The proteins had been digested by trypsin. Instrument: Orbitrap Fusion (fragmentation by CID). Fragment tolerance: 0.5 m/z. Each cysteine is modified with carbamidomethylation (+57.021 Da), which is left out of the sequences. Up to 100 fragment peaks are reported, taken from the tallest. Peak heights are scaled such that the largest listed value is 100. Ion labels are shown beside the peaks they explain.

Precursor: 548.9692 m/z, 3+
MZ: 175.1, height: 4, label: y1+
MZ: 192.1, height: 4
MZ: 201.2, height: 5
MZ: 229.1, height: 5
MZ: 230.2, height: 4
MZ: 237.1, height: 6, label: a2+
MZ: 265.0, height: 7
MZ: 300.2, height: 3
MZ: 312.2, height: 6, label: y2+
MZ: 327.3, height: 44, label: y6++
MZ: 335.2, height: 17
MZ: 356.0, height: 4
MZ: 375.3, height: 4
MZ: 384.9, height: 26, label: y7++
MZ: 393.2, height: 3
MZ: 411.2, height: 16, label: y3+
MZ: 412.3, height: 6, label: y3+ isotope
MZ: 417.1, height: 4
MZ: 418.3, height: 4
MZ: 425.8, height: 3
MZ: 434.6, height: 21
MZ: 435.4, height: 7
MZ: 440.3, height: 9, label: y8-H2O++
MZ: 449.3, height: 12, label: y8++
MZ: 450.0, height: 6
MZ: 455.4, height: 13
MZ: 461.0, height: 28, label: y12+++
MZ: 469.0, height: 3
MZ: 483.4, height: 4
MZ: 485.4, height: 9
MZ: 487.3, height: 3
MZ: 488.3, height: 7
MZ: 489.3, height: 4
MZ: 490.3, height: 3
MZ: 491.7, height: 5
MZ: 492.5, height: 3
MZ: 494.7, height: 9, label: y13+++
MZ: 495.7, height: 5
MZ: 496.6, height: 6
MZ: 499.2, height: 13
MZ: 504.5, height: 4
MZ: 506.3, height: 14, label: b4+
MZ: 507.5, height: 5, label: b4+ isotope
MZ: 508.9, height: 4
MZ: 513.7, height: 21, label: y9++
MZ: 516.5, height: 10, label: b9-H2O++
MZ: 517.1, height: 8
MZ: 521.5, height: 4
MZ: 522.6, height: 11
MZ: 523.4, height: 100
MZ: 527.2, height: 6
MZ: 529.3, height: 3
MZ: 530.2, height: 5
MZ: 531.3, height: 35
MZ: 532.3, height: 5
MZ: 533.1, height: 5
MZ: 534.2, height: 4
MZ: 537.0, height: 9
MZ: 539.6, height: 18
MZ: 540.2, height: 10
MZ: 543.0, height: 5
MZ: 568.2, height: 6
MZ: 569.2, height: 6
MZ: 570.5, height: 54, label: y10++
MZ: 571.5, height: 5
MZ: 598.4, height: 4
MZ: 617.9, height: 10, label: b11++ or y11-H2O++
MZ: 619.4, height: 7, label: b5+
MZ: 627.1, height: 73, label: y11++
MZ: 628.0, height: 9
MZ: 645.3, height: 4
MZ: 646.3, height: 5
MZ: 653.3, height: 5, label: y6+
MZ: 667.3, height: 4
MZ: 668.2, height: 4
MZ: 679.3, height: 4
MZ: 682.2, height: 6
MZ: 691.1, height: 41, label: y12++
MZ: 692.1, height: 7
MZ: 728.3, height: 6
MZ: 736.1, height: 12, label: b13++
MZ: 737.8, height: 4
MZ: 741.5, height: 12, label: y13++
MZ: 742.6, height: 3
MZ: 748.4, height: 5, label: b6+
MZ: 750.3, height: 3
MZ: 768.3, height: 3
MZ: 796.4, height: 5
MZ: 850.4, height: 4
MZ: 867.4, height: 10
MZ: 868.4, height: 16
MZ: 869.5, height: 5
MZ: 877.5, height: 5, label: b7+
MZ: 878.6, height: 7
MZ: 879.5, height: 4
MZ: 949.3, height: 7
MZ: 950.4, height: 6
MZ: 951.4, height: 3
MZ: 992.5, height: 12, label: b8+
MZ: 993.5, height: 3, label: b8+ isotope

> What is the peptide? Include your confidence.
{"YTKLIEEDGGKVHR": "99%"}